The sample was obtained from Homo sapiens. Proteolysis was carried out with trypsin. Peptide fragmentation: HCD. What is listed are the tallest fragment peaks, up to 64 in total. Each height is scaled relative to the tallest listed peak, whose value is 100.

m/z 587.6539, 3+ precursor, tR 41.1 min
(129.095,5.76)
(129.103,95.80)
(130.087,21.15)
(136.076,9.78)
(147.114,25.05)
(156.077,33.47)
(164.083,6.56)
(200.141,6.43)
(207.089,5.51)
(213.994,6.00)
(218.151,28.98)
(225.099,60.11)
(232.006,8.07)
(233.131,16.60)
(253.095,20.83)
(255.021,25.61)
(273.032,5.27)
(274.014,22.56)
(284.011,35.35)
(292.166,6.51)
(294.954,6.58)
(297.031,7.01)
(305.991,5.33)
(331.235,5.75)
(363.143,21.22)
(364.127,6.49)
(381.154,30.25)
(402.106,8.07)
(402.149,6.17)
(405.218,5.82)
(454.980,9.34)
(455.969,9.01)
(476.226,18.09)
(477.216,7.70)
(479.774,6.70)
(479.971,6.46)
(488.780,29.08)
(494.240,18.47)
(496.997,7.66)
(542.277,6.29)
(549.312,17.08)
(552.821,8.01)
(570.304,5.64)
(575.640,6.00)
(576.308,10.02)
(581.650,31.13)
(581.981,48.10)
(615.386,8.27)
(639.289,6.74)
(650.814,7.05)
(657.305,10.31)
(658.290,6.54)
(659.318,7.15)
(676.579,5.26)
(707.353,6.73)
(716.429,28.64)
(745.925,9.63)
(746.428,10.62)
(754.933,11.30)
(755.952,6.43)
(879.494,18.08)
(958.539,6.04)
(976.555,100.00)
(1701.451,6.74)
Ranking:
1) N(+0.98)HQLYKPYTNGIIAK | 99%
Mods: deamidation on N1
Formula: C81H125N21O23
Calculated monoisotopic mass: 1759.9257 Da
Error: +8.0 ppm
Bond coverage: 13 of 14
Source protein: Glycerol-3-phosphate acyltransferase 4 (GPAT4, Q86UL3)
Residues: 69-83
Protein's organism: Homo sapiens
Observed mass: 1759.940 Da
Residues the ladder does not order: N10-G11
Annotated peaks:
m/z 147.11: y1 +K
m/z 218.15: y2 +A
m/z 331.24: y3 +I
m/z 615.39: y6 +NGI
m/z 716.43: y7 +T
m/z 879.49: y8 +Y
m/z 976.56: y9 +P
m/z 488.78: y9²⁺
m/z 552.82: y10²⁺ +K
m/z 754.93: y13²⁺ +QLY
m/z 549.31: y14³⁺ +H
m/z 253.10: b2 +N(+0.98)H
m/z 381.15: b3 +Q
m/z 494.24: b4 +L
m/z 657.31: b5 +Y
m/z 659.32: b11²⁺
m/z 129.10: y1-H2O
m/z 130.09: y1-NH3
m/z 200.14: y2-H2O
m/z 958.54: y9-H2O
m/z 479.77: y9-H2O²⁺
m/z 745.93: y13-H2O²⁺
m/z 363.14: b3-H2O
m/z 364.13: b3-NH3
m/z 476.23: b4-H2O
m/z 477.22: b4-NH3
m/z 639.29: b5-H2O
m/z 707.35: b12-NH3²⁺
m/z 225.10: a2
m/z 581.65: precursor-H2O³⁺
m/z 581.98: precursor-NH3³⁺
m/z 292.17: internal-YK
m/z 405.22: internal-QLY
m/z 542.28: internal-HQLY
m/z 136.08: imm. Y
m/z 746.43: y13-H2O²⁺ isotope